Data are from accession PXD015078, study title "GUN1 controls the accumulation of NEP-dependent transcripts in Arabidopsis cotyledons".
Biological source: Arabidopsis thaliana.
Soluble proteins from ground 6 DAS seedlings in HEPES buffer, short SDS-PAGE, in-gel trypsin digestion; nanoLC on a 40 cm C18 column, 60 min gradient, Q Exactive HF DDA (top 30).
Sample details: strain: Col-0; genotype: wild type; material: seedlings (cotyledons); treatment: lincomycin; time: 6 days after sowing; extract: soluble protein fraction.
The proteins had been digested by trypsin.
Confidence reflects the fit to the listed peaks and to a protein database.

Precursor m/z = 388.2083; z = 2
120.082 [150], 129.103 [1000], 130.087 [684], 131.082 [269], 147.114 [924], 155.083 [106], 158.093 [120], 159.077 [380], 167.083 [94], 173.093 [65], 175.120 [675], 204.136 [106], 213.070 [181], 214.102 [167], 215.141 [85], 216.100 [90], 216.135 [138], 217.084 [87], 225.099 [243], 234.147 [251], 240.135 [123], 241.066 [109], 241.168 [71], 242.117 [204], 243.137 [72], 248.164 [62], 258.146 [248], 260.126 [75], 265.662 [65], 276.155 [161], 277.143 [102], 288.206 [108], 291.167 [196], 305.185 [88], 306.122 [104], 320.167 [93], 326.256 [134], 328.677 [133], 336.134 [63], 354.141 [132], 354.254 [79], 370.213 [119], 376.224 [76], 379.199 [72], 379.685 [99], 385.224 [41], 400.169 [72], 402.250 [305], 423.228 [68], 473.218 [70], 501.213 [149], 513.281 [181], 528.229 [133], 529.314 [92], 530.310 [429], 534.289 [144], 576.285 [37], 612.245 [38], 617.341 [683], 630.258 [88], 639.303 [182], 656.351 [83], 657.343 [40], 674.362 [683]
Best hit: TGSQNIR
Estimated confidence: 0.99
Alternative assignments: nothing close
PTMs: none; Molecular formula: C30H54N12O12; Monoisotopic mass: 774.3984 Da; Precursor mass error: +4.7 ppm; Intensity explained: 35%; Backbone bonds with an ion: 6 of 6; Observed mass: 774.402 Da; Residues the ladder does not order: none
Interpreted peaks:
120.082 [150] ?, 129.103 [1000] ?, 130.087 [684] ?, 131.082 [269] a_2, 147.114 [924] ?, 155.083 [106] ?, 158.093 [120] y_1-NH3, 159.077 [380] b_2, 167.083 [94] ?, 173.093 [65] ?, 175.120 [675] y_1, 204.136 [106] ?, 213.070 [181] ?, 214.102 [167] ?, 215.141 [85] ?, 216.100 [90] ?, 216.135 [138] ?, 217.084 [87] ?, 225.099 [243] ?, 234.147 [251] ?, 240.135 [123] ?, 241.066 [109] ?, 241.168 [71] ?, 242.117 [204] ?, 243.137 [72] ?, 248.164 [62] ?, 258.146 [248] ?, 260.126 [75] ?, 265.662 [65] y_4++, 276.155 [161] ?, 277.143 [102] ?, 288.206 [108] y_2, 291.167 [196] ?, 305.185 [88] ?, 306.122 [104] ?, 320.167 [93] ?, 326.256 [134] ?, 328.677 [133] y_6-H2O++, 336.134 [63] ?, 354.141 [132] ?, 354.254 [79] ?, 370.213 [119] ?, 376.224 [76] ?, 379.199 [72] precursor-H2O++, 379.685 [99] ?, 385.224 [41] y_3-NH3, 400.169 [72] ?, 402.250 [305] y_3, 423.228 [68] ?, 473.218 [70] ?, 501.213 [149] ?, 513.281 [181] y_4-NH3, 528.229 [133] ?, 529.314 [92] ?, 530.310 [429] y_4, 534.289 [144] ?, 576.285 [37] ?, 612.245 [38] ?, 617.341 [683] y_5, 630.258 [88] ?, 639.303 [182] ?, 656.351 [83] y_6-H2O, 657.343 [40] y_6-NH3, 674.362 [683] y_6